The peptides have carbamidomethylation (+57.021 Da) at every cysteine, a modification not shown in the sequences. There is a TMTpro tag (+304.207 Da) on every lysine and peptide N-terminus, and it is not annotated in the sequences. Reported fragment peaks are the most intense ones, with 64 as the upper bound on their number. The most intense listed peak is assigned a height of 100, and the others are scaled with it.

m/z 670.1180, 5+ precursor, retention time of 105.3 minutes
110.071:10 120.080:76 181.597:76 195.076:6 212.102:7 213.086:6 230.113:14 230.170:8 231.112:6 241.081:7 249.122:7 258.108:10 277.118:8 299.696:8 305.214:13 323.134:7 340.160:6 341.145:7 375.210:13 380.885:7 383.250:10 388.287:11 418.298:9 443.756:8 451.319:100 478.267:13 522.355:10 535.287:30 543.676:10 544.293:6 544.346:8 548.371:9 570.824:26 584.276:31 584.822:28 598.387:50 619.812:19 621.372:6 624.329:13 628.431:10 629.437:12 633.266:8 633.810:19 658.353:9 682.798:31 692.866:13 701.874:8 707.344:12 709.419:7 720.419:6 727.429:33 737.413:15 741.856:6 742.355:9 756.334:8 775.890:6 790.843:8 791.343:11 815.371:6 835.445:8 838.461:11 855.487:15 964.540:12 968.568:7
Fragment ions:
ion	m/z
y1 +K	451.319
y2 +F	598.387
y2^2+	299.696
y3 +E	727.429
y4 +Q	855.487
y5 +I	968.568
b8^2+	633.266
b9^2+ +V	682.798
b10^2+ +F	756.334
y3-18	709.419
y4-17	838.461
b6-98^2+	443.756
b8-98^2+	584.276
b9-98^2+	633.810
b10-98^2+	707.344
b11-18^2+	790.843
internal QT-18	212.102
internal QT	230.113
internal FE-28	249.122
internal EQ	258.108
internal FE	277.118
immonium F	120.080
tag ion	305.214
b11-18^2+ M+1	791.343
Leading candidate: RIEGGS[+79.9663]S[+79.9663]NVFSM[+15.9949]FEQTQIQEFK
Match probability: 90%
Molecular formula: C128[13C]14H224N32[15N]4O50P2S
Monoisotopic mass: 3345.5639 Da
Intensity explained: 51%
Backbone bonds with an ion: 8 of 21
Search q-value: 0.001
Observed mass: 3345.554 Da
Stretches of unproven order: R1-N8, S11-Q17

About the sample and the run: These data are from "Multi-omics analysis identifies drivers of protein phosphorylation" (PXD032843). Derived from Mus musculus. Cleavage enzyme: trypsin. How were the ions fragmented? By HCD.